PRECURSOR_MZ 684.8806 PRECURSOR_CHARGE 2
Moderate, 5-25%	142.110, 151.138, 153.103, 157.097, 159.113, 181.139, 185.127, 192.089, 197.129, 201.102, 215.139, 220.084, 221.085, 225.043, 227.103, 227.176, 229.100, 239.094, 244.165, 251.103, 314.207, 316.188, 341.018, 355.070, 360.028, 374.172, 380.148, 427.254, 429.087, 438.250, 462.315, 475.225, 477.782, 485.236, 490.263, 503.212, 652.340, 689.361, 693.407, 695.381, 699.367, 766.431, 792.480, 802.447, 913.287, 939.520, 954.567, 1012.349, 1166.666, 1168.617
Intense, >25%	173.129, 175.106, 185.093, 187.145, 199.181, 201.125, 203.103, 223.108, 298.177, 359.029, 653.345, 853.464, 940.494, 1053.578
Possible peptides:
1. TTIISSLPEFEK[+4.0251], probability 0.99
Modified residues: a SILAC label on K12; Theoretical neutral mass: 1367.7486 Da; Matched intensity: 61%
Assignments: 151.138 (y1), 173.129 (int(IS-CO)), 175.106 (a2), 185.093 (b2-H2O), 187.145 (int(TI-CO)), 197.129 (int(TI-H2O)), 199.181 (int(II-CO)), 201.125 (int(IS)), 203.103 (b2), 215.139 (int(TI)), 227.103 (int(PE)), 227.176 (int(II)), 298.177 (b3-H2O), 314.207 (int(IIS)), 316.188 (b3), 374.172 (int(PEF)), 427.254 (y3), 503.212 (int(PEFE)), 653.345 (y5), 766.431 (y6), 853.464 (y7), 940.494 (y8), 1053.578 (y9), 1166.666 (y10)

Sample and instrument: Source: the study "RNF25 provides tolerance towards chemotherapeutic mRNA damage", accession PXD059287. The analysed material came from Homo sapiens. Sample details: strain: HAP1; material: cells; dose: 5 µM; time: 4 hours; extract: diGly (ubiquitin remnant) peptide enrichment. Digestion protease: trypsin. Spectra from Q Exactive Plus, fragmentation method HCD.